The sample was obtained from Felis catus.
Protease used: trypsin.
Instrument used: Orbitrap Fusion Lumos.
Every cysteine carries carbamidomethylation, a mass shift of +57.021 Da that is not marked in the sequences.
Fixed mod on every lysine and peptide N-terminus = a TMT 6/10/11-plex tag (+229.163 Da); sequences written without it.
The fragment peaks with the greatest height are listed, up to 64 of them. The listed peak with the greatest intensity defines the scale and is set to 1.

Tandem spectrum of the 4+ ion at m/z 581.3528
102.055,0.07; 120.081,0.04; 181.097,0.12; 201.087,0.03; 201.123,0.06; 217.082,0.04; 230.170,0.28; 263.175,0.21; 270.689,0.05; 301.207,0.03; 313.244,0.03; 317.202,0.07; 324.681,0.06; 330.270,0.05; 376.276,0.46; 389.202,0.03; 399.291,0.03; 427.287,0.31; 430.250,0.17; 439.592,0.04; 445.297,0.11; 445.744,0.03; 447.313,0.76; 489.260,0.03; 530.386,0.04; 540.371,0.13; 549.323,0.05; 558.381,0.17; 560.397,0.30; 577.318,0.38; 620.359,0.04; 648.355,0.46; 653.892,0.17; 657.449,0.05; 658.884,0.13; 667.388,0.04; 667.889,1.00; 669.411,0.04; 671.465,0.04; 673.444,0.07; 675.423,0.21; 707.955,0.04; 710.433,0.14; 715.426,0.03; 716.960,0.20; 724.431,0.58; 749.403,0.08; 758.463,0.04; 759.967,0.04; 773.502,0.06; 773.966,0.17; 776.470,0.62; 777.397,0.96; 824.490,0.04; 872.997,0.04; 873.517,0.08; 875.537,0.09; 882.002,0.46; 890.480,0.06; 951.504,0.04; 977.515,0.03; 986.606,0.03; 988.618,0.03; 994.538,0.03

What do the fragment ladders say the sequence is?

Precursor neutral mass is 2321.382 Da (m/z 581.3528, charge state 4+).

Series: y; read from: C-terminus; start: water plus a proton (19.018):
y1 376.276: +357.258 = K(+229.16)
y2 447.313: +71.037 = A
y3 560.397: +113.084 = L/I
y4 675.423: +115.026 = D
y5 776.470: +101.047 = T
y6 875.537: +99.067 = V
y7 988.618: +113.081 = L/I
From the final y ion to the whole peptide (MH+): 1333.77 = an unassigned stretch

b ions, from the N-terminus, starting at a proton (1.007):
b1 301.207: +300.200 = A with the terminal +229.16
b2 430.250: +129.043 = E
b3 577.318: +147.068 = F
b4 648.355: +71.037 = A
b5 777.397: +129.042 = E
b6 890.480: +113.083 = L/I
b7 977.515: +87.035 = S

Joining the ladders at b 977.515 and y 988.618: 357.26 = K(+229.16)

Record: peptide AEFAEISKLVTDLAK, matched; mass 2321.381 Da, calculated. The steps do not tell L from I, so the letters chosen there are not shown by the ladders.

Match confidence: 99%
Ion assignments:
y1	376.276
y2	447.313
y3	560.397
y4	675.423
y5	776.470
y6	875.537
y7	988.618
y8²⁺	673.444
y9²⁺	716.960
y10²⁺	773.502
b1	301.207
b2	430.250
b3	577.318
b4	648.355
b5	777.397
b6	890.480
b7	977.515
b8²⁺	667.889
b9²⁺	724.431
b10²⁺	773.966
b11²⁺	824.490
b12²⁺	882.002
y5-H2O	758.463
y9-H2O²⁺	707.955
b8-H2O²⁺	658.884
b9-H2O²⁺	715.426
b12-H2O²⁺	872.997
a3	549.323
a4	620.359
a5	749.403
int(AE)	201.087
int(IS)	201.123
int(TD)	217.082
int(SK-H2O)	427.287
int(SK)	445.297
int(ISK-H2O)	540.371
int(ISK)	558.381
int(SKLV)	657.449
int(ISKL)	671.465
imm. E	102.055
imm. F	120.081
whole tag	230.170